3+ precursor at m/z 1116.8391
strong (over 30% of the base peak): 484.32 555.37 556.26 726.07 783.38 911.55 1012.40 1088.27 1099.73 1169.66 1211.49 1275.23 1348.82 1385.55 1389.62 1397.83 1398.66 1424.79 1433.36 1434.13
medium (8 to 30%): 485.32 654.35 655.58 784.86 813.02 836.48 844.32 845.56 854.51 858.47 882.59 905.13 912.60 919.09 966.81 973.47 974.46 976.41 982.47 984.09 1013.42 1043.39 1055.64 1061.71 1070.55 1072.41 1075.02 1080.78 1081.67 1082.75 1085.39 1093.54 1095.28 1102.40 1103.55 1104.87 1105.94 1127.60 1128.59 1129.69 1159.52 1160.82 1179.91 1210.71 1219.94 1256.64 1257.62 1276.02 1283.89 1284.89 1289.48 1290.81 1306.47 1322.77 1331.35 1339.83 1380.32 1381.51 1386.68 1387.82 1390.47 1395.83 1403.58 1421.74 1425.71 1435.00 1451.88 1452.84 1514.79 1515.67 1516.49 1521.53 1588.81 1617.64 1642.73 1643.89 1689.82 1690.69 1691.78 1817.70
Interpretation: EPLEHAANEEGENTNAGAEEEDTGAEVAPIVR
Probability: 99%
Alternatives: none in contention
Mods: none
Formula: C137H214N40O58
Theoretical neutral mass: 3347.5026 Da
Mass error: -2.1 ppm
Intensity explained: 34%
Cleavages seen: 15 of 31
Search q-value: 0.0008
Protein: RanBD1 domain-containing protein (KP509_30G048500, A0A8T2R4B6)
Protein positions: 8-39
Neutral mass: 3347.495 Da
Matched peaks:
| m/z | ion |
|---|---|
| 484.32 | y4 |
| 485.32 | y4 iso1 |
| 555.37 | y5 |
| 654.35 | y6 |
| 783.38 | y7 |
| 836.48 | y8-H2O |
| 844.32 | b8-H2O |
| 854.51 | y8 |
| 882.59 | b17(2+) |
| 911.55 | y9 |
| 912.60 | y9 iso1 |
| 973.47 | b9-H2O or b19-H2O(2+) |
| 982.47 | b19(2+) |
| 1012.40 | y10 |
| 1013.42 | y10 iso1 |
| 1102.40 | b10-H2O or b21-H2O(2+) |
| 1127.60 | y11 |
| 1159.52 | b11-H2O |
| 1256.64 | y12 |
| 1289.48 | b12-NH3 |
| 1306.47 | b12 |
| 1385.55 | y13 |
| 1386.68 | y13 iso1 |
| 1397.83 | b27(2+) |
| 1403.58 | b13-NH3 |
| 1433.36 | b28(2+) |
| 1514.79 | y14 |
| 1521.53 | b14 |
| 1617.64 | b15-H2O |
| 1642.73 | y16 |
| 1643.89 | y16 iso1 |

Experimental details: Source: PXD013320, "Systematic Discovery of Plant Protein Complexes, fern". Taxon: Ceratopteris richardii. Recorded for this sample: run type: fraction series; material: frond extract; extract: native extract, size exclusion chromatography. Proteolysis was carried out with trypsin. Measurements were performed with Orbitrap Fusion as the instrument. Fragments were measured at unit resolution, so match them within 0.5 m/z.